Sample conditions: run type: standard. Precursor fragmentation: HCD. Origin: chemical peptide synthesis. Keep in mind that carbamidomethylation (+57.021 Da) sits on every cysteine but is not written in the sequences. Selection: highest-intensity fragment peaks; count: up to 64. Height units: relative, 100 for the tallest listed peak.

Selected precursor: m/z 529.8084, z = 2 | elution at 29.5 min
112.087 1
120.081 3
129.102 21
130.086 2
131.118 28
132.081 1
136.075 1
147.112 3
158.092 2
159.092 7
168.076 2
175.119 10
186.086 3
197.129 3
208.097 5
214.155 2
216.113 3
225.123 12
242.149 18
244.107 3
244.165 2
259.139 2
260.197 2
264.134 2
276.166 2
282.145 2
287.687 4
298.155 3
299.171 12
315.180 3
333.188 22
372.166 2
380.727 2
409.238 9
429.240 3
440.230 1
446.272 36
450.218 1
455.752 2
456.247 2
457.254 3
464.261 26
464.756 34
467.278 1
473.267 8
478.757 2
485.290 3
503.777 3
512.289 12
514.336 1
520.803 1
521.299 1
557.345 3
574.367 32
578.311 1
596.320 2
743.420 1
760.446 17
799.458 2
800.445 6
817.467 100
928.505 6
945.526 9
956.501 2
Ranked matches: {"LQGWKLGTR": "near certain"}
Molecular formula: C48H79N15O12; Error: -1.0 ppm; Matched intensity: 79%; Residues whose order the peaks leave open: none
Identified fragments:
112.087 1 immonium R-NH3
120.081 3 n/a
129.102 21 n/a
130.086 2 n/a
131.118 28 n/a
132.081 1 n/a
136.075 1 n/a
147.112 3 n/a
158.092 2 y1-NH3
159.092 7 immonium W
168.076 2 n/a
175.119 10 y1
186.086 3 int QG
197.129 3 n/a
208.097 5 n/a
214.155 2 a2
216.113 3 int GW-CO
225.123 12 b2-NH3
242.149 18 b2
244.107 3 int GW
244.165 2 n/a
259.139 2 y2-NH3
260.197 2 n/a
264.134 2 n/a
276.166 2 y2
282.145 2 b3-NH3
287.687 4 y5 2+
298.155 3 n/a
299.171 12 b3
315.180 3 y3-H2O
333.188 22 y3
372.166 2 int QGW
380.727 2 y6 2+
409.238 9 y7 2+
429.240 3 n/a
440.230 1 n/a
446.272 36 y4
450.218 1 n/a
455.752 2 n/a
456.247 2 n/a
457.254 3 n/a
464.261 26 y8-H2O 2+
464.756 34 y8-NH3 2+
467.278 1 n/a
473.267 8 y8 2+
478.757 2 n/a
485.290 3 int GWKL
503.777 3 n/a
512.289 12 n/a
514.336 1 n/a
520.803 1 precursor-H2O 2+
521.299 1 precursor-NH3 2+
557.345 3 y5-NH3
574.367 32 y5
578.311 1 n/a
596.320 2 b5-NH3
743.420 1 y6-NH3
760.446 17 y6
799.458 2 y7-H2O
800.445 6 y7-NH3
817.467 100 y7
928.505 6 y8-NH3
945.526 9 y8
956.501 2 n/a